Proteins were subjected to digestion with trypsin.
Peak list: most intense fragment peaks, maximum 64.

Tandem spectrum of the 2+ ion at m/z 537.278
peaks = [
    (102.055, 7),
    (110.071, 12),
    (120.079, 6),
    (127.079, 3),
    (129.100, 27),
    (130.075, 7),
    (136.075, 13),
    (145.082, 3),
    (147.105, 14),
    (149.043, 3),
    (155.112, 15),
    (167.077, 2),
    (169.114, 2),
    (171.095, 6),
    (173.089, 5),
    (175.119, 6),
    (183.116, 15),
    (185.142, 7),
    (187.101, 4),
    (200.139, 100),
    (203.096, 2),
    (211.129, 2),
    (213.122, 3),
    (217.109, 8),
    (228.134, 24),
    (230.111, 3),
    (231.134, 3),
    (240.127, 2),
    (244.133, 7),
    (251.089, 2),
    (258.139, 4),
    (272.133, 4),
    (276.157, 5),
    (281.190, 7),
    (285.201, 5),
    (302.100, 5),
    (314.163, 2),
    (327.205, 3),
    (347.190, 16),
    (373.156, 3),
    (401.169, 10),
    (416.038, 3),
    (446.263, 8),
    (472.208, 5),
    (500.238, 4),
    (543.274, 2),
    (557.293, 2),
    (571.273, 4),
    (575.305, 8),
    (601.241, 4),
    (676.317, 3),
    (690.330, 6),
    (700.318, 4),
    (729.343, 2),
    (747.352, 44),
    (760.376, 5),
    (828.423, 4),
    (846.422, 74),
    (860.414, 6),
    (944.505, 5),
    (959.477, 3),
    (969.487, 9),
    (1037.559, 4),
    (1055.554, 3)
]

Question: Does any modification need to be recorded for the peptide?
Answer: Modifications to report: none.

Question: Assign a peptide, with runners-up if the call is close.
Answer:
- NIVGDEVAEK (high)

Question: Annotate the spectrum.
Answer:
102.055: imm E
200.139: a2
228.134: b2
276.157: y2
302.100: internal GDE
327.205: b3
347.190: y3
401.169: internal VGDE
446.263: y4
557.293: y5-H2O
575.305: y5
690.330: y6
729.343: y7-H2O
747.352: y7
828.423: y8-H2O
846.422: y8

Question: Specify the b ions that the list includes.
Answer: b2 and b3.

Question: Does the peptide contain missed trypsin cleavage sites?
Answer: It has none.